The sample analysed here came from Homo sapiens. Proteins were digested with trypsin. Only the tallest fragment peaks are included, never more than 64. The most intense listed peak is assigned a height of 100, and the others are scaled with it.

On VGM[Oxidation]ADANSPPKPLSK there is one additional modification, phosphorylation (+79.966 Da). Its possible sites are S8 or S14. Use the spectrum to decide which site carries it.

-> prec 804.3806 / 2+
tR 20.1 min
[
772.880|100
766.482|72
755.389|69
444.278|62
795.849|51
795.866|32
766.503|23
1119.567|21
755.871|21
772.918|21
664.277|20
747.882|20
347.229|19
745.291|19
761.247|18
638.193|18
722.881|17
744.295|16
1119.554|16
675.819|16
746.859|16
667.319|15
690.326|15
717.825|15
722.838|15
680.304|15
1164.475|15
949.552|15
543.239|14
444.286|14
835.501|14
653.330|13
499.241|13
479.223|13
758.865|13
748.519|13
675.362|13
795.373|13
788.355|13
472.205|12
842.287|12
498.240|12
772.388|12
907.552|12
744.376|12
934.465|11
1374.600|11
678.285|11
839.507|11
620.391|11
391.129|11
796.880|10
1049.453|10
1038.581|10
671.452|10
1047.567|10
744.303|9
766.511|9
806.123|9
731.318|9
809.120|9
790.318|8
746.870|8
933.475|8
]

The modification is located at S8, i.e. VGM[Oxidation]ADANS[Phospho]PPKPLSK. Ion evidence (y3 at 347.229, y4 at 444.278 and y7 at 766.482) fits S8, not S14.

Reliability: confident
Fragment annotation: {"y3": 347.229, "y4": 444.278, "y7": 766.482, "y8": 933.475, "b8": 842.287, "b11": 1164.475, "b13": 1374.600, "b14++": 731.318, "y8-H3PO4": 835.501, "y9-H3PO4": 949.552, "y13-NH3++": 717.825, "b8-H3PO4": 744.295, "p-H3PO4++": 755.389, "p-H2O++": 795.373, "p-NH3++": 795.866, "internal GM[Oxidation]AD": 391.129}